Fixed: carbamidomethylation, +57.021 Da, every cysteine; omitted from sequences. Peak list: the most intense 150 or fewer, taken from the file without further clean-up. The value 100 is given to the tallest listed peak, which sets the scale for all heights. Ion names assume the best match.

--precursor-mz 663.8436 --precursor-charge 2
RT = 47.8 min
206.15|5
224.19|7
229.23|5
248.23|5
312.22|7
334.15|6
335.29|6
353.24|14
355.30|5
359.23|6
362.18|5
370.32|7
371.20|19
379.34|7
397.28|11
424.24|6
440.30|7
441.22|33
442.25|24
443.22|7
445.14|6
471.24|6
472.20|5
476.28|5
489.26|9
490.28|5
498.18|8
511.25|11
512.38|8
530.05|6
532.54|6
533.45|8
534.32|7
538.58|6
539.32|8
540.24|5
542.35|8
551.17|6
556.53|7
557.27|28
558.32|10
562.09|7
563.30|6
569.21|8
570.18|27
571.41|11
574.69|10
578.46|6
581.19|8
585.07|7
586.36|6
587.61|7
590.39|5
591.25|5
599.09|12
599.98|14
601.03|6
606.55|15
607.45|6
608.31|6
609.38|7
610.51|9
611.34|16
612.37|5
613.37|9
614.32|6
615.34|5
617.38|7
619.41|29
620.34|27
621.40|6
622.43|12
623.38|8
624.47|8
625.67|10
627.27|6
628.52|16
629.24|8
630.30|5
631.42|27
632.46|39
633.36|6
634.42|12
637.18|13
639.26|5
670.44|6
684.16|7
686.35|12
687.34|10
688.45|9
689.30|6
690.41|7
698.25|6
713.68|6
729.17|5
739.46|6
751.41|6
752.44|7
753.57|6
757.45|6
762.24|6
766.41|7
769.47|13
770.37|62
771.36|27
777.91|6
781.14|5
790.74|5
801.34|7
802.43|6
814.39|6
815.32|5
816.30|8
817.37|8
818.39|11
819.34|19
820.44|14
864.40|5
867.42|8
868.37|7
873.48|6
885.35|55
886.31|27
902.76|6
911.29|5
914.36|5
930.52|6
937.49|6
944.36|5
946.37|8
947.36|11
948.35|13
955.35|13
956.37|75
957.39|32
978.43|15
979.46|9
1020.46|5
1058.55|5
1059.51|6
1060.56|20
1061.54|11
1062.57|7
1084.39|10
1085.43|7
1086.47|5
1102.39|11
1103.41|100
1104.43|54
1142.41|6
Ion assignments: 441.22 = y_4, 570.18 = y_5 +E, 770.37 = y_7 +LS, 885.35 = y_8 +D, 956.37 = y_9 +A, 1103.41 = y_10 +F, 371.20 = b_3 +SK[Label:13C(6)15N(2)]F, 557.27 = b_5 +AD, 1142.41 = b_11, 639.26 = y_6-H2O, 206.15 = b_2-H2O, 558.32 = b_5 M+1, 771.36 = y_7 M+1, 1104.43 = y_10 M+1
Assignment: SK[Label:13C(6)15N(2)]FADLSEAANR[Label:13C(6)15N(4)]
Match probability: 0.99
Could also be: none
Calculated mass: 1325.6694 Da
Mass error: +2.4 ppm
Intensity explained: 29%
Backbone bonds with an ion: 7 of 11
Source protein: Vimentin (VIM, P08670)
Organism: Homo sapiens
Residues whose order the peaks leave open: S1-K2, L6-S7, A9-N11

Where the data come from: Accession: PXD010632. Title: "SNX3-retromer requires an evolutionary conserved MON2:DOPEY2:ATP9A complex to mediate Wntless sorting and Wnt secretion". The sample derives from Homo sapiens. The study identifies interaction partners of the retromer-associated sorting nexin SNX3 in human cells to understand how SNX3-retromer sorts the Wnt chaperone Wntless. GFP, GFP-SNX3 and GFP-SNX12 expressing RPE-1 cells were SILAC-labelled, immunoisolated with GFP traps, pooled and analysed together in one multiplexed LC-MS/MS dataset. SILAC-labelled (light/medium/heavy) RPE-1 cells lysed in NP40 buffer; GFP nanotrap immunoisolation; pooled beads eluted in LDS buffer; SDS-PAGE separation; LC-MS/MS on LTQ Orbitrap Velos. Sample details: strain: RPE-1; material: cell lysate; extract: GFP nanotrap immunoprecipitation; silac channels: GFP (light), GFP-SNX3 (medium), GFP-SNX12 (heavy). Proteolysis was carried out with trypsin. Spectra from LTQ Orbitrap Velos, fragmentation method CID. Fragment masses are of low resolution, good to about 0.5 m/z.